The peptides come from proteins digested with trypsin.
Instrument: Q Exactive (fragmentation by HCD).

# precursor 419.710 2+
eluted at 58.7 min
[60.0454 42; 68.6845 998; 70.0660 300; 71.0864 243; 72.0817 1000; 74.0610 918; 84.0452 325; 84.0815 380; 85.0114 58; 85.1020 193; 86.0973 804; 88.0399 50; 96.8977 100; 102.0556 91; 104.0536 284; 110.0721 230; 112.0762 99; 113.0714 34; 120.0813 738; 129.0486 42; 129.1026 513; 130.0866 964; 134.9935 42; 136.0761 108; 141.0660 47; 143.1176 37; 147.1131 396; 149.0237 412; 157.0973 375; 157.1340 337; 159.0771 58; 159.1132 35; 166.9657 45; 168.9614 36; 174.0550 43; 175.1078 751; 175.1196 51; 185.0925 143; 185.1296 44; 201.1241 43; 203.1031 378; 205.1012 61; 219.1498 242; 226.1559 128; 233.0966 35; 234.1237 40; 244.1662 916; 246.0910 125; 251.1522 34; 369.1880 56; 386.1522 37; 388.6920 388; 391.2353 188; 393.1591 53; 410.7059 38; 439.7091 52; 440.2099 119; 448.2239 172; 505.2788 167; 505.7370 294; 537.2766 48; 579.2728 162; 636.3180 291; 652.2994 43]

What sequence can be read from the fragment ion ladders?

A precursor at m/z 419.710 with charge 2+ means a neutral mass of 837.405 Da.

y ladder as read from the C-terminus, with water plus a proton (19.018) as the base:
y1 147.1131: +128.0953 = K
y2 244.1662: +97.0531 = P
y3 391.2353: +147.0691 = F
y4 505.2788: +114.0435 = N
y5 636.3180: +131.0392 = M
Gap from the last y ion to MH+: 202.09 = possibly A + M, or T + T

Result: (202.09 Da)MNFPK, incomplete where a mass is shown.

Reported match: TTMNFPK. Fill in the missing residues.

Gap 202.09 -> TT (202.095)
Calculated mass 837.405 Da; observed 837.405 Da.

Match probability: 99%
Fragment matches:
147.1131: y(1)
244.1662: y(2)
391.2353: y(3)
505.2788: y(4)
636.3180: y(5)
369.1880: y(6)++
203.1031: b(2)
129.1026: y(1)-H2O
130.0866: y(1)-NH3
226.1559: y(2)-H2O
185.0925: b(2)-H2O
74.0610: a(1)
175.1078: a(2)
410.7059: precursor-H2O++
205.1012: internal TM-CO
233.0966: internal TM
246.0910: internal MN
393.1591: internal MNF
70.0660: imm(P)
84.0815: imm(K-NH3)
104.0536: imm(M)
120.0813: imm(F)